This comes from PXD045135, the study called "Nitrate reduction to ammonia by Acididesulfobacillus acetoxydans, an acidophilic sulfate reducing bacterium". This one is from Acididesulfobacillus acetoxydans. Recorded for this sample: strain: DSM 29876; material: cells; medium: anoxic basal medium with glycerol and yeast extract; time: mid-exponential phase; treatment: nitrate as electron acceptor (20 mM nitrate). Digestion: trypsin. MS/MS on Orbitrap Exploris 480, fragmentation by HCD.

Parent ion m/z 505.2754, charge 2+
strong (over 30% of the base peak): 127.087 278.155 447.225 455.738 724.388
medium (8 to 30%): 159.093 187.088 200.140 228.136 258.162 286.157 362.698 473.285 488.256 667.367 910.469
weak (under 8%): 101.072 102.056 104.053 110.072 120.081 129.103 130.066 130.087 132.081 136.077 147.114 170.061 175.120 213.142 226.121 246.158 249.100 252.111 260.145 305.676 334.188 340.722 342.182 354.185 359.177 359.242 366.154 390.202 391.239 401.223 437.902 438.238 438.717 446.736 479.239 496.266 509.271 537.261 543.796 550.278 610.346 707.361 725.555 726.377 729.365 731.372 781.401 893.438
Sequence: VWGGHNLAR, probability 99%
Chemical formula: C45H68N16O11
Monoisotopic mass: 1008.5253 Da
Precursor error: +10.8 ppm
Intensity explained: 67%
From protein: Phosphohexomutase (DEACI_0763, A0A8S0VVT8)
Position in protein: 14-22
Taxon: Acididesulfobacillus acetoxydans
Precursor neutral mass: 1008.536 Da
Order taken from the database: none
Peak identities:
y1 175.120
y2 246.158
y3 359.242
y4 473.285
y5 610.346
y5++ 305.676
y6 667.367
y6++ 334.188
y7 724.388
y7++ 362.698
y8 910.469
y8++ 455.738
b2 286.157
b5 537.261
y7-NH3 707.361
y7-NH3++ 354.185
y8-NH3 893.438
y8-NH3++ 447.225
a2 258.162
prec-H2O++ 496.266
int. NL-CO 200.140
int. NL 228.136
int. HN 252.111
int. GGHN 366.154
H immonium 110.072
W immonium 159.093